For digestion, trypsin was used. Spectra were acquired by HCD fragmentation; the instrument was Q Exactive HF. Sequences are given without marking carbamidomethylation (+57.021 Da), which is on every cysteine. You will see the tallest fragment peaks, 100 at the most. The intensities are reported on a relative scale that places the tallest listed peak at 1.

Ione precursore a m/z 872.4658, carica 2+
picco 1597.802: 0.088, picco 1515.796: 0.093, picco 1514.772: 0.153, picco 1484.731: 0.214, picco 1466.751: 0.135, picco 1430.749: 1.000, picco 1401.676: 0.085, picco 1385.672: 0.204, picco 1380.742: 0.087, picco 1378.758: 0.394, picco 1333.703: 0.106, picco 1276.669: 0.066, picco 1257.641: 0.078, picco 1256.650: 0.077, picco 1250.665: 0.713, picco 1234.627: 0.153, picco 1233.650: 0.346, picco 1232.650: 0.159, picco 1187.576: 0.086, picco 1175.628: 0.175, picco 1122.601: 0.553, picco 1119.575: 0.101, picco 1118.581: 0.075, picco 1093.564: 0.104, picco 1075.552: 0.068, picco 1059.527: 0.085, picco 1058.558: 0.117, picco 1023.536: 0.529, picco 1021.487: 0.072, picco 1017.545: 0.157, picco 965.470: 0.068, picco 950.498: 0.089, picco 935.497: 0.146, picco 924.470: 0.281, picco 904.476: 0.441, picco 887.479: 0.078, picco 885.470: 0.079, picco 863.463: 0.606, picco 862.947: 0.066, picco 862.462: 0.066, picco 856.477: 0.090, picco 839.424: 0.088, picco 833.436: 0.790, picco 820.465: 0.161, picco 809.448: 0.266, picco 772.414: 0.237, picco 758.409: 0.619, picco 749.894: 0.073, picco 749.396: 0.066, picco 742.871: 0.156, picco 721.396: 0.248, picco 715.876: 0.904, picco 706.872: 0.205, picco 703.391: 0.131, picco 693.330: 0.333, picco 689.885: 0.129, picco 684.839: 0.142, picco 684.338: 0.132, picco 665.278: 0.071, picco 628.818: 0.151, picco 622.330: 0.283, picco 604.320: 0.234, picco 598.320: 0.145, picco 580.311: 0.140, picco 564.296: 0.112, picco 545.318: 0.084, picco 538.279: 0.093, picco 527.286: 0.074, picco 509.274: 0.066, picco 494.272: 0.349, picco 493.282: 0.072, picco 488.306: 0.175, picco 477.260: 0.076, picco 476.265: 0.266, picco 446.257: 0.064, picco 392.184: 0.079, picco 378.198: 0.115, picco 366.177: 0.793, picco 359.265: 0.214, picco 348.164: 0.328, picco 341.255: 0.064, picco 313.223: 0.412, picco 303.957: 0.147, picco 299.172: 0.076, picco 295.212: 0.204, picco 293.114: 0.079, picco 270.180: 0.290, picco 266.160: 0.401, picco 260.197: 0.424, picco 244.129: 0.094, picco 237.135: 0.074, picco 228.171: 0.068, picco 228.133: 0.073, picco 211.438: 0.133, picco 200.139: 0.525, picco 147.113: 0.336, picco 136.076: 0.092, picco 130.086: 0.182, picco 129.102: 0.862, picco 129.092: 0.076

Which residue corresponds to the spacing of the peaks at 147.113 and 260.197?
A gap of 113.084 fits leucine or isoleucine (L/I), residue mass 113.084.

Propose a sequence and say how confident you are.
1) EVHKQVVDSAYEVIK (0.99)

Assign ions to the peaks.
y1 at 147.113, y2 at 260.197, y3 at 359.265, y4 at 488.306, y7 at 809.448, y8 at 924.470, y9 at 1023.536, y10 at 1122.601, y11 at 1250.665, y12 at 1378.758, y12²⁺ at 689.885, y13 at 1515.796, y13²⁺ at 758.409, b3 at 366.177, b4 at 494.272, b5 at 622.330, b6 at 721.396, b7 at 820.465, b8 at 935.497, b10 at 1093.564, b11²⁺ at 628.818, b12 at 1385.672, b12²⁺ at 693.330, b13 at 1484.731, b13²⁺ at 742.871, b14 at 1597.802, y1-H2O at 129.102, y1-NH3 at 130.086, y3-H2O at 341.255, y11-H2O at 1232.650, y11-NH3 at 1233.650, y13-H2O²⁺ at 749.396, y13-NH3²⁺ at 749.894, b3-H2O at 348.164, b4-H2O at 476.265, b5-H2O at 604.320, b6-H2O at 703.391, b10-H2O at 1075.552, b10-H2O²⁺ at 538.279, b12-H2O²⁺ at 684.338, b13-H2O at 1466.751, parent-H2O²⁺ at 863.463, internal QV at 228.133, internal VH at 237.135, internal HK at 266.160, internal YE at 293.114, internal YEV at 392.184, immonium Y at 136.076, b12-H2O²⁺ M+1 at 684.839
Apparently also in the isolation window: AKIPGTGTLAPTASVSGSK/2 at m/z 871.99, with b2 at 200.139, b3 at 313.223, y4 at 378.198, y6 at 564.296, y9 at 833.436, y10 at 904.476, y13 at 1175.628, y14 at 1276.669, y15 at 1333.703, y16 at 1430.749